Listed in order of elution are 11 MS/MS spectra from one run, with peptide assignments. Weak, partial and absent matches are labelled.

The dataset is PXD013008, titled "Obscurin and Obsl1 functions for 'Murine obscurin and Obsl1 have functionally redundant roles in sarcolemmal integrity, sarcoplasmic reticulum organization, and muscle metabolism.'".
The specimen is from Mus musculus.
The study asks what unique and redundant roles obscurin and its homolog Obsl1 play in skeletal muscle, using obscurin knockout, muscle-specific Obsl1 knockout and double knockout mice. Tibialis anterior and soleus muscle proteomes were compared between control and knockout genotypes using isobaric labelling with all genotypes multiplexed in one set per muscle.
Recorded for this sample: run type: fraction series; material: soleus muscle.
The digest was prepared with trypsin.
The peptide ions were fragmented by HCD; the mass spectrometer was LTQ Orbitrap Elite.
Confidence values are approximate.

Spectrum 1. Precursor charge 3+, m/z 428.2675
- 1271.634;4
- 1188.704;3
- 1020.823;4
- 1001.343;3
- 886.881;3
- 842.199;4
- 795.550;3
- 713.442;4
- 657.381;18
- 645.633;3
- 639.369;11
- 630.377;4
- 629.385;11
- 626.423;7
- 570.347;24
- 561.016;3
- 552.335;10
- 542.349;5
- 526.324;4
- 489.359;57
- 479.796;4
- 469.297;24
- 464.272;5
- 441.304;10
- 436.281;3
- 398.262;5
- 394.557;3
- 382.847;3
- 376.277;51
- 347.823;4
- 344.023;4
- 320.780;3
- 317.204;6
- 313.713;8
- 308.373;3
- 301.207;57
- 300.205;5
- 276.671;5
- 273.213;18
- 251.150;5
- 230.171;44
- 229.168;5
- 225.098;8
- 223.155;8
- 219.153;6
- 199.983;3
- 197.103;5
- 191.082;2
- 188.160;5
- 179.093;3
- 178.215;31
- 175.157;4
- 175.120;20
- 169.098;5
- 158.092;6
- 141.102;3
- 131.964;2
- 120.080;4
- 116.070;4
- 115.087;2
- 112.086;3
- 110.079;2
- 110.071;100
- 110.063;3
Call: (+229.16)-APATSHLK(+229.16) (confidence 0.99)
Annotated peaks:
H immonium	110.071
internal PA-CO	141.102
internal PA	169.098
internal SH-CO	197.103
internal HL-CO	223.155
internal SH	225.098
whole tag	230.171
internal HL	251.150
a1	273.213
b1	301.207
y3^2	313.713
y1	376.277
b2	398.262
a3	441.304
b3	469.297
y2	489.359
a4	542.349
b4-H2O	552.335
b4	570.347
y3	626.423
a5	629.385
b5-H2O	639.369
b5	657.381
y4	713.442

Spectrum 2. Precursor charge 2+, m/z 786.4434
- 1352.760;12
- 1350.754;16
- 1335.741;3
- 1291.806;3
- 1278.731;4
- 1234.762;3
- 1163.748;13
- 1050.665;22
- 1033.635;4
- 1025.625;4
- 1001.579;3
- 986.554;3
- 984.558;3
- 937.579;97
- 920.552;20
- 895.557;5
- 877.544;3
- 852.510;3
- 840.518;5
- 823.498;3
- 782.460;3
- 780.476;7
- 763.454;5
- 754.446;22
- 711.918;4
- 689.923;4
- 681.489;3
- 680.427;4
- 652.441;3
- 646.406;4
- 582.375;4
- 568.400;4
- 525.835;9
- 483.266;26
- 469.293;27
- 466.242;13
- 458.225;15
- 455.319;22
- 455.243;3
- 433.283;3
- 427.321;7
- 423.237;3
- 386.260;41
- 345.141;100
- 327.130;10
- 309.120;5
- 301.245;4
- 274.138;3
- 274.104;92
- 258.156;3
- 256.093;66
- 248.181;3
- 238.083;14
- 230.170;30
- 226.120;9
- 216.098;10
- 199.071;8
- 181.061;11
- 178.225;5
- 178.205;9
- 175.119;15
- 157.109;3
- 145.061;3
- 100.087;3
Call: (+42.01)-SSGALLPK(+229.16)PQM(+15.99)R (confidence 0.99)
Annotated peaks:
y1-H2O	157.109
y1	175.119
b2-H2O	199.071
internal SGA	216.098
whole tag	230.170
b3-H2O	256.093
y2-CH4SO	258.156
b3	274.104
b4-H2O	327.130
b4	345.141
b5	458.225
y4-CH4SO	483.266
internal LPK(+229.16)	568.400
internal PK(+229.16)PQ	680.427
internal LLPK(+229.16)	681.489
p-CH4SO^2	754.446
y6-CH4SO	937.579
y6-NH3	984.558
y6	1001.579
b8	1025.625
y7-CH4SO	1050.665
y8-CH4SO	1163.748
y10-CH4SO	1291.806

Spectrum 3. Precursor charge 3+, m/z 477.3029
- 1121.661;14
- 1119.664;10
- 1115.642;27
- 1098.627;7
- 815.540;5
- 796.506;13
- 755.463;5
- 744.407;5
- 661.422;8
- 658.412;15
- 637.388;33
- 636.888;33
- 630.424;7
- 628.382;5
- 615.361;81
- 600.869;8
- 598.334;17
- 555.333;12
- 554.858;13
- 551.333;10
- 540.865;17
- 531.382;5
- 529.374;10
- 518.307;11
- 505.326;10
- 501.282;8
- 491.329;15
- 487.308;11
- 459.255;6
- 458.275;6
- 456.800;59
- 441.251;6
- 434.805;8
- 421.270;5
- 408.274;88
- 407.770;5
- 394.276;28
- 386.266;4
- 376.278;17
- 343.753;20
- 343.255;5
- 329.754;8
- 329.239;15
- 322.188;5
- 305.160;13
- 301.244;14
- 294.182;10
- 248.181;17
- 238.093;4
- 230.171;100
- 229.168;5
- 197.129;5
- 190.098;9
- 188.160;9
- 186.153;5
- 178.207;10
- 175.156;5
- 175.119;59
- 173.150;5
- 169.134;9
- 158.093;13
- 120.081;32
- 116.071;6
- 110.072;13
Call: (+229.16)-VK(+229.16)EPPVFR (confidence 0.99)
Annotated peaks:
F immonium	120.081
y1-NH3	158.093
internal PV-CO	169.134
y1	175.119
internal PV	197.129
whole tag	230.171
internal PPV	294.182
a1	301.244
y2-NH3	305.160
y2	322.188
b1	329.239
b2^2	343.753
b3^2	408.274
internal PPVF	441.251
b4^2	456.800
internal K(+229.16)E	487.308
y4-NH3	501.282
b5^2	505.326
y4	518.307
y7^2	551.333
b6^2	554.858
y5-NH3	598.334
y5	615.361
y6	744.407
b3	815.540

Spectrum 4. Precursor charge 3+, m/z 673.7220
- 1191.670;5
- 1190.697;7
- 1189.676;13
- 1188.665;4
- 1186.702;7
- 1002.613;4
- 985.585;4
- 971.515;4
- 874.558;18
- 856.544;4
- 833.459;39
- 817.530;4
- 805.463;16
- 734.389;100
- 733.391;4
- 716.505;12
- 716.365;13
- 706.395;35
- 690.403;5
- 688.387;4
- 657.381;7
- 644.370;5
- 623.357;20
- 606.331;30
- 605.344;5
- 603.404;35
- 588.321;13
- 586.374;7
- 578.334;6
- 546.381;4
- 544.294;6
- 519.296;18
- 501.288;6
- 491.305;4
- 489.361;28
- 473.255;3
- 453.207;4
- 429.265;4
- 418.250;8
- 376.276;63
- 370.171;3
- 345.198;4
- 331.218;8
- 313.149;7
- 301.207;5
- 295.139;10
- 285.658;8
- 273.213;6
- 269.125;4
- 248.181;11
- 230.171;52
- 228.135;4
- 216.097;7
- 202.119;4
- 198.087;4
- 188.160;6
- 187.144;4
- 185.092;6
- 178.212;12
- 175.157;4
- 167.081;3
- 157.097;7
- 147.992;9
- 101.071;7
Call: (+229.16)-TSTSQVPSQGTLNLK(+229.16) (confidence 0.99)
Annotated peaks:
Q immonium	101.071
internal PS-CO	157.097
internal PS-H2O	167.081
internal PS	185.092
internal SQ-H2O	198.087
internal SQ	216.097
internal QV	228.135
whole tag	230.171
internal PSQ-H2O	295.139
internal PSQ	313.149
b1	331.218
internal PSQG	370.171
y1	376.276
b2	418.250
y6-NH3^2	429.265
y2	489.361
a3	491.305
b3-H2O	501.288
b3	519.296
a4	578.334
y3-NH3	586.374
b4-H2O	588.321
y3	603.404
b4	606.331
a5	706.395
b5	734.389
a6	805.463
y5	817.530
b6	833.459
y6-H2O	856.544
y6	874.558
y7-NH3	985.585
y7	1002.613
y9	1186.702

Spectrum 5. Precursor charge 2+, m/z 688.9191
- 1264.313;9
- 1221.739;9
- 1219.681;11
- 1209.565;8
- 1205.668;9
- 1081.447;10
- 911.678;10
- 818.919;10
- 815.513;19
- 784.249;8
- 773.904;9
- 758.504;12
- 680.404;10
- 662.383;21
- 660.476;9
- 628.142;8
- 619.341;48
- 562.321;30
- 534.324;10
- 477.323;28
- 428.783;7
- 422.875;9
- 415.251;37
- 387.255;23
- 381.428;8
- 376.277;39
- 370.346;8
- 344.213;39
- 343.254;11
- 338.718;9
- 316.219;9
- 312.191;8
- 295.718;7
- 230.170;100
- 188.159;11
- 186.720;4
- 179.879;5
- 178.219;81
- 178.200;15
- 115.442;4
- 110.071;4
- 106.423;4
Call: (+229.16)-NAFGAPLTK(+229.16) (confidence 0.99)
Annotated peaks:
whole tag	230.170
internal PLT	312.191
a1	316.219
b1	344.213
y1	376.277
a2	387.255
b2	415.251
y2	477.323
a3	534.324
b3	562.321
b4	619.341
p-NH3^2	680.404
y5	758.504
y6	815.513

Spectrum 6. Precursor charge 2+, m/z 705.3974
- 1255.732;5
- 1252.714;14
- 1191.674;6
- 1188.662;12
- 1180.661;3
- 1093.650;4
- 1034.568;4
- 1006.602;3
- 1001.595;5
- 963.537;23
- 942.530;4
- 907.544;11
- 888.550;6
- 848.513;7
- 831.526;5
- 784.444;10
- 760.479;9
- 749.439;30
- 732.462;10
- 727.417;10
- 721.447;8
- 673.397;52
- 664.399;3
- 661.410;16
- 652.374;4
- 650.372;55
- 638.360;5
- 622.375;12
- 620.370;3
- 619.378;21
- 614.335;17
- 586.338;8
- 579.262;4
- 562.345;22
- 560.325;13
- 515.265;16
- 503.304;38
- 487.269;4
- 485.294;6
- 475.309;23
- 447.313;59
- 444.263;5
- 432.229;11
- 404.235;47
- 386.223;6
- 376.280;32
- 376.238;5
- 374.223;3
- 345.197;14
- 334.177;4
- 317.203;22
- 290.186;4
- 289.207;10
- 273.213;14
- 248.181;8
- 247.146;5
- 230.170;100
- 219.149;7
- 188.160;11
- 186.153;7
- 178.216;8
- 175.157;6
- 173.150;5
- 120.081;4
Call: (+229.16)-DSM(+15.99)VLGWK(+229.16) (confidence 0.99)
Annotated peaks:
whole tag	230.170
a1	317.203
b1	345.197
y1	376.280
a2	404.235
b2	432.229
b3-CH4SO	515.265
y2	562.345
b3	579.262
b4-CH4SO	614.335
y3	619.378
p-CH4SO^2	673.397
b5-CH4SO	727.417
y4	732.462
b6-CH4SO	784.444
y5	831.526
y7-CH4SO	1001.595
Looks chimeric with: (+229.16)-SSVFVVDAK(+229.16) [z=2] - y2 447.313, b3 503.304, b4 650.372, y4 661.410, b5 749.439, y5 760.479, b6 848.513, y6 907.544, b7 963.537, b8 1034.568, y8 1093.650

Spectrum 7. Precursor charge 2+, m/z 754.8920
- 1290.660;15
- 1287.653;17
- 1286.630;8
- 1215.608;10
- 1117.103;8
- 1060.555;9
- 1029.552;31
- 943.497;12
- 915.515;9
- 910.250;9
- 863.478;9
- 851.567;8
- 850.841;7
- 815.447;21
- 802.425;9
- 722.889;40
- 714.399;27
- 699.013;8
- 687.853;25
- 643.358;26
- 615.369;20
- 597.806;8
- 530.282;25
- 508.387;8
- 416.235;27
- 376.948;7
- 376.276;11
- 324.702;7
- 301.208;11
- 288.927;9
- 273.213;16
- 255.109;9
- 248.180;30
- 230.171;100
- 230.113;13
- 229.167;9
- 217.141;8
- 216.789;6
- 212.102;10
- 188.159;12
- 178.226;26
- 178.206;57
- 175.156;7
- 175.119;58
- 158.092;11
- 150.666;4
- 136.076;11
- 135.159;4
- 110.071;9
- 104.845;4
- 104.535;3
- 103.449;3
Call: (+229.16)-ADNLATQM(+15.99)LMR (confidence 0.60) / (+229.16)-ADNLATQMLM(+15.99)R (confidence 0.35)
These differ only in where the modification sits.
Annotated peaks (first sequence):
y1-NH3	158.092
y1	175.119
whole tag	230.171
a1	273.213
b1	301.208
b2	416.235
b3	530.282
a4	615.369
b4	643.358
b5	714.399
p-CH4SO^2	722.889
y7-CH4SO	802.425
b6	815.447
a7	915.515
b7	943.497
y9-CH4SO	1029.552

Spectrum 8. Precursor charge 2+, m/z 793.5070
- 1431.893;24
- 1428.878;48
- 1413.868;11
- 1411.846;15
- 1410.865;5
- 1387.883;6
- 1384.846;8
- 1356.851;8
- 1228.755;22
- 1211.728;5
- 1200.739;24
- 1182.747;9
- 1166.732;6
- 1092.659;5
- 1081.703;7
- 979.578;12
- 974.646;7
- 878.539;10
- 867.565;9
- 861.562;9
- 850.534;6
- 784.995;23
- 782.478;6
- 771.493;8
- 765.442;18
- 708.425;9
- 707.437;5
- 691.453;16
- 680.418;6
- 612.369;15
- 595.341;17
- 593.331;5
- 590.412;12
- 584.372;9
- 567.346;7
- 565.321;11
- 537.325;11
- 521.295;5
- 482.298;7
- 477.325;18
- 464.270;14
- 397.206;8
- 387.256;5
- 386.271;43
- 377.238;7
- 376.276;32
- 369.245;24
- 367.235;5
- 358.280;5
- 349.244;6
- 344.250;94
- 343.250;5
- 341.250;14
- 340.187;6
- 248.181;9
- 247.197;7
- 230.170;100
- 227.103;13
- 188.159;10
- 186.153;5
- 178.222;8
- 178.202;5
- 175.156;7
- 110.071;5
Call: (+229.16)-RPELGITLTK(+229.16) (confidence 0.99)
Annotated peaks:
whole tag	230.170
internal PEL	340.187
a1	358.280
y1	376.276
b1	386.271
internal PELG	397.206
y2	477.325
a3	584.372
y3	590.412
b3-NH3	595.341
b3	612.369
y4	691.453
b4-H2O	707.437
b4-NH3	708.425
b5-NH3	765.442
b5	782.478
p-NH3^2	784.995
y6	861.562
b6-NH3	878.539
y7	974.646
b7-NH3	979.578
b8-NH3	1092.659
y9-H2O	1182.747
y9	1200.739

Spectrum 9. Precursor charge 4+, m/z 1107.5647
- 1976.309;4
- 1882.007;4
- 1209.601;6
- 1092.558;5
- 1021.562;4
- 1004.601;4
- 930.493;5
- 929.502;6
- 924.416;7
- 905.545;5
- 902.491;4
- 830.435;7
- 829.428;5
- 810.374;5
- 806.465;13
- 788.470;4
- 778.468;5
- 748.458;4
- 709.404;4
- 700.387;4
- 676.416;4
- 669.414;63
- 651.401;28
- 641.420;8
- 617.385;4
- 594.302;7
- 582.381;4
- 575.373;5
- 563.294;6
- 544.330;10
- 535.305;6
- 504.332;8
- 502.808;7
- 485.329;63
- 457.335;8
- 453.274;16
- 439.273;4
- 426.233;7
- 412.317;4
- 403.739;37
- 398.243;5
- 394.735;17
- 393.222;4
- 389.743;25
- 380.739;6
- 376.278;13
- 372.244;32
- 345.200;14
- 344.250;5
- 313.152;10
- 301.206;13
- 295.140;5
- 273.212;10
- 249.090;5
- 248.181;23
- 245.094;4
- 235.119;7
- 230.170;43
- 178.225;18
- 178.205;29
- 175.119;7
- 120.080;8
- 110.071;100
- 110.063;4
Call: (+229.16)-AALPSHVVTM(+15.99)LDNFPTNLHPM(+15.99)SQLSAAITALNSESNFAR (confidence 0.90)
Annotated peaks:
H immonium	110.071
F immonium	120.080
y1	175.119
whole tag	230.170
internal HP	235.119
internal PM(+15.99)	245.094
internal TM(+15.99)	249.090
a1	273.212
internal PTN-H2O	295.140
b1	301.206
internal PTN	313.152
a2	344.250
b2	372.244
y3	393.222
b6-H2O^2	394.735
b6^2	403.739
internal PTNL	426.233
b7^2	453.274
a3	457.335
b3	485.329
b8^2	502.808
b9-H2O^2	544.330
internal PTNLH	563.294
b4	582.381
y5	594.302
a5	641.420
b5-H2O	651.401
b5	669.414
b6-H2O	788.470
b6	806.465
y7	810.374
b7	905.545
y8	924.416
b8	1004.601
Looks chimeric with: (+229.16)-DINQEVYNFLATAGAK(+229.16) [z=2] - y1 376.278, y3 504.332, y4 575.373, y5 676.416, b4 700.387, b5 829.428

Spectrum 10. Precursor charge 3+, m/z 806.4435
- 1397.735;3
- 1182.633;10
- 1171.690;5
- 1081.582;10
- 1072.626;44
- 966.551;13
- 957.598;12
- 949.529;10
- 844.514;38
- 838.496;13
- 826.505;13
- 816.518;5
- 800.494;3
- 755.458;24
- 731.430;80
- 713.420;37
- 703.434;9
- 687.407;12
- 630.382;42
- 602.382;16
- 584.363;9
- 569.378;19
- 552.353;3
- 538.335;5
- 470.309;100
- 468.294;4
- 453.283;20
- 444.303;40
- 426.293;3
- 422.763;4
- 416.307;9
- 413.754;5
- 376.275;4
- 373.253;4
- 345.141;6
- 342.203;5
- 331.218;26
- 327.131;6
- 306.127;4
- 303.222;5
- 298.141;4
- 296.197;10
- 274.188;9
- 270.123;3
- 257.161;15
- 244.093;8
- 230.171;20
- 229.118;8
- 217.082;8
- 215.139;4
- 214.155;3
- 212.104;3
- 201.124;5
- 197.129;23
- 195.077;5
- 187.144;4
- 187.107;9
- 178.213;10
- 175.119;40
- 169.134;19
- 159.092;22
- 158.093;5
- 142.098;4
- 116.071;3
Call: (+229.16)-TLWTILDVTDQM(+15.99)WVPVVR (confidence 0.99)
Annotated peaks:
y1-NH3	158.093
W immonium	159.092
internal VP-CO	169.134
y1	175.119
internal TI-CO	187.144
internal VP	197.129
internal VT	201.124
internal TI	215.139
internal TD	217.082
internal LD	229.118
whole tag	230.171
internal DQ	244.093
y2-NH3	257.161
y2	274.188
internal VPV	296.197
a1	303.222
internal TDQ-H2O	327.131
b1	331.218
internal ILD	342.203
internal TDQ	345.141
y3	373.253
a2	416.307
b2-H2O	426.293
b2	444.303
y4-NH3	453.283
y4	470.309
y5-NH3	552.353
y5	569.378
a3	602.382
b3	630.382
a4	703.434
b4-H2O	713.420
b4	731.430
y6	755.458
a5	816.518
b5-H2O	826.505
y7-CH4SO	838.496
b5	844.514
b6	957.598
y8-CH4SO	966.551
b7	1072.626
y9-CH4SO	1081.582
b8	1171.690
y10-CH4SO	1182.633

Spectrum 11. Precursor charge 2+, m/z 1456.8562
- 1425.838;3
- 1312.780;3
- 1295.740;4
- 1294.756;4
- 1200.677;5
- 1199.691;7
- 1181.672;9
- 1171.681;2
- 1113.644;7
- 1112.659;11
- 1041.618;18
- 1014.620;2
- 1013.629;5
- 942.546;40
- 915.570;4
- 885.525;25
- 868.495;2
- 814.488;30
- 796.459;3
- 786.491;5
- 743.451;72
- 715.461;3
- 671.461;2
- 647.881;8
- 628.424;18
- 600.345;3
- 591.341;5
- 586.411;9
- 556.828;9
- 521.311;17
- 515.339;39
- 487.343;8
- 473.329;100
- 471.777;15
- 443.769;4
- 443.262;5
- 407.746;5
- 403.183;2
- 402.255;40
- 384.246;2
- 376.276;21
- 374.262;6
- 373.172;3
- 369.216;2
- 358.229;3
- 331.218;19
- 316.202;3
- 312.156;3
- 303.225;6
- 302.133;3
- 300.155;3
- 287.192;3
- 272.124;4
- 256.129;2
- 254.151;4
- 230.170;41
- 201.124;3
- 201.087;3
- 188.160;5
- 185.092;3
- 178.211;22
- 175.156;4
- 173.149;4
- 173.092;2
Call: (+229.16)-TALLDAAGVASLLTTAEAVVTEIPK(+229.16) (confidence 0.99)
Annotated peaks:
internal TA	173.092
internal AE	201.087
internal SL	201.124
whole tag	230.170
internal AEA	272.124
internal LDA	300.155
internal TAE	302.133
a1	303.225
b1	331.218
internal TAEA	373.172
a2	374.262
y1	376.276
b2-H2O	384.246
b2	402.255
internal TTAE	403.183
y2	473.329
a3	487.343
b3	515.339
y3	586.411
b4	628.424
y4	715.461
b5	743.451
a6	786.491
b6	814.488
b7	885.525
y6	915.570
b8	942.546
b9	1041.618
b10	1112.659
b11-H2O	1181.672
b11	1199.691
b12-H2O	1294.756
b12	1312.780